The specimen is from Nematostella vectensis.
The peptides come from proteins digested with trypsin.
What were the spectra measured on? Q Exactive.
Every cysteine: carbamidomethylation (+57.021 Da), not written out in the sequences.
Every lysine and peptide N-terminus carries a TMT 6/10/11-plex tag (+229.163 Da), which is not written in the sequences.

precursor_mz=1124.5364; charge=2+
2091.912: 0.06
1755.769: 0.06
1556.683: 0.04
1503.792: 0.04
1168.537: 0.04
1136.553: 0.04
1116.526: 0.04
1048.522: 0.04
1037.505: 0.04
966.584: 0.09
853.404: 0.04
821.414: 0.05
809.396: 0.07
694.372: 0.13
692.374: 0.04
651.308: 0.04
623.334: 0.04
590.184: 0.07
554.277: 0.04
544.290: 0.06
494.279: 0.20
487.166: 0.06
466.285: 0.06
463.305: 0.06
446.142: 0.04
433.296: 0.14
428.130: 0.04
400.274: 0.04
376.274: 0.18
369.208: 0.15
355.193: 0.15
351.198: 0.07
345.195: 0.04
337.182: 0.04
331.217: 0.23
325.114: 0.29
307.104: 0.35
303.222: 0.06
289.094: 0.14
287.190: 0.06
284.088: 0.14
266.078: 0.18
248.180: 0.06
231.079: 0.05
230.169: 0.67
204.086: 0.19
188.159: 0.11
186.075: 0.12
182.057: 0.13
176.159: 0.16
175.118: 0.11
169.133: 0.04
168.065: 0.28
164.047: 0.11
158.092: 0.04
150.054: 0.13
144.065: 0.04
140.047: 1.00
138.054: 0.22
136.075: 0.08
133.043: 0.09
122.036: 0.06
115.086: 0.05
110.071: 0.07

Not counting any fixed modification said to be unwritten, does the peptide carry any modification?
Yes, it bears deamidation on Q9.

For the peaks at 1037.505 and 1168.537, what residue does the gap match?
Observed 131.032, residue mass 131.040, matched to methionine (M).

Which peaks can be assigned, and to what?
376.274 y1 +K
463.305 y2 +S
623.334 y3 +C
694.372 y4 +A
809.396 y5 +D
1037.505 y7 +Q(deam)V
1168.537 y8 +M
1556.683 y11 +ECV
331.217 b1 +T
494.279 b2 +Y
692.374 b4 +PT
821.414 b5 +E
303.222 a1
466.285 a2
133.043 immonium C(cam)
136.075 immonium Y
230.169 tag ion

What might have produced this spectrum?
TYPTECVMQ(deam)VDACSK (95%)

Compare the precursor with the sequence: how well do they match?
-2.0 ppm, based on a calculated m/z of 1124.5386.

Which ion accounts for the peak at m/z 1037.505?
The signal at m/z 1037.505 is annotated y7: the last 7 residues (QVDACSK), charge 1+.

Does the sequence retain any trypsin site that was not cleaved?
No missed cleavages.

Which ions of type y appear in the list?
y1, y2, y3, y4, y5, y7, y8 and y11.